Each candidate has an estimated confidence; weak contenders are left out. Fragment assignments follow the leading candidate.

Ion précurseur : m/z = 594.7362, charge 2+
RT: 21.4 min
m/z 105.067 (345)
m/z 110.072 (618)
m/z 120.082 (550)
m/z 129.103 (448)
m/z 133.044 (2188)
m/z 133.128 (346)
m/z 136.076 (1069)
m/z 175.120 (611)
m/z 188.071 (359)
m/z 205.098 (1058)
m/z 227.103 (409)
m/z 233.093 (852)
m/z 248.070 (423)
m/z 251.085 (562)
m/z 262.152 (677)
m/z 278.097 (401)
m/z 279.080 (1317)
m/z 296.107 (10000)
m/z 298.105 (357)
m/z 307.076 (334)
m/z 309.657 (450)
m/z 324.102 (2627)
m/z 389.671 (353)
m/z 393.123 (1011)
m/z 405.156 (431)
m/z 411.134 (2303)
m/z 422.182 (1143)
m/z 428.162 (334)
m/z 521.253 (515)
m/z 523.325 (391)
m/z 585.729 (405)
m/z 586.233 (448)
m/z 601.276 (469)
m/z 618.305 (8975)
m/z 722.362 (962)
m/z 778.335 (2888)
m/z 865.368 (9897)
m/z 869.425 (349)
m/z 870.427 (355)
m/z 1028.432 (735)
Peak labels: 175.120 y1; 262.152 y2; 422.182 y3; 521.253 y4; 618.305 y5; 309.657 y5^2; 778.335 y6; 389.671 y6^2; 865.368 y7; 1028.432 y8; 324.102 b2; 411.134 b3; 405.156 y3-NH3; 601.276 y5-NH3; 393.123 b3-H2O; 133.044 a1; 296.107 a2; 585.729 p-H2O^2; 248.070 int(SC(cam)); 136.076 imm Y; 586.233 p-H2O^2 isotope
Putative IDs:
#1 C(cam)YSC(cam)PVC(cam)SR [99%]
Modifications: carbamidomethylation on C1, carbamidomethylation on C4 and carbamidomethylation on C7 | Precursor mass error: +4.8 ppm | Source protein: Zinc finger protein 581 (ZNF581, Q9P0T4) | Location: 86-94 | Observed mass: 1187.458 Da | Order not shown by the fragments: none

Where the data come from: Source species: Homo sapiens. Sample conditions: extract: whole proteome; method: triplex SILAC (light/medium/heavy), basic reversed-phase fractionation, Q Exactive; silac mix: light DMSO, medium lenalidomide 1 uM, heavy lenalidomide 10 uM; fraction: 13. Digested with trypsin. Ions fragmented via HCD.